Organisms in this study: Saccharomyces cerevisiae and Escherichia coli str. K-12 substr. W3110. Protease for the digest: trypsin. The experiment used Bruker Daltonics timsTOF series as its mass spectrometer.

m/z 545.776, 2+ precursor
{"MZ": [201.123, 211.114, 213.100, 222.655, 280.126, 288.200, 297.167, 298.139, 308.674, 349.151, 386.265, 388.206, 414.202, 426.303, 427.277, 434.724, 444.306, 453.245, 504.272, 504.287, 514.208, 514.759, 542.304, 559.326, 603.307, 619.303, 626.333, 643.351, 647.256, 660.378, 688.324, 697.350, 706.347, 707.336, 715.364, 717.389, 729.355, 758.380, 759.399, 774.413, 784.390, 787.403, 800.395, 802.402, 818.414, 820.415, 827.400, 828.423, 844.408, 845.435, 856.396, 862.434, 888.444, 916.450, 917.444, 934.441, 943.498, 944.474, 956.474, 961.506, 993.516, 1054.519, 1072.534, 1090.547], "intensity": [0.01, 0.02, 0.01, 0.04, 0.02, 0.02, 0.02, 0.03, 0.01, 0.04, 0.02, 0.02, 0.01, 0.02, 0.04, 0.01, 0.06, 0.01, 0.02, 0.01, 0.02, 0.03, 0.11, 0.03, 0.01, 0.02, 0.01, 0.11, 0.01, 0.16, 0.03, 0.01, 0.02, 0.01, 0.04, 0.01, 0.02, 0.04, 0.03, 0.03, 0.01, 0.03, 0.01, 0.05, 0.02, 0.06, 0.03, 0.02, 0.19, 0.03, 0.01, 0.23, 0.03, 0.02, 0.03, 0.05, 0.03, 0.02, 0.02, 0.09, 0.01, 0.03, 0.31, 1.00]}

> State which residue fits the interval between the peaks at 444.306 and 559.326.
The two peaks differ by 115.020; this matches aspartate (D), residue mass 115.027.

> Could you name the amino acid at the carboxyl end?
R, that is, arginine.

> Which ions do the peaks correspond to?
parent 1090.55; y7 862.43; y5 660.38; y5-NH3 643.35; y4-NH3 542.30; y8 961.51; y3 444.31; y3-NH3 427.28; y6-NH3 758.38; b3-H2O 298.14; a8 888.44; y8-H2O 943.50; y4 559.33; y8-NH3 944.47; b8 916.45; b5-H2O 514.21; y6²⁺ 388.21; a2 201.12; b6 647.26

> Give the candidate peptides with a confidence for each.
  EVSDTDIRR | 99%

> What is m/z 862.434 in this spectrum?
The peak at m/z 862.434 is assigned to y7, which represents the last 7 residues (SDTDIRR), charge 1+.

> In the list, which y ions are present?
y3, y4, y5, y6, y7 and y8.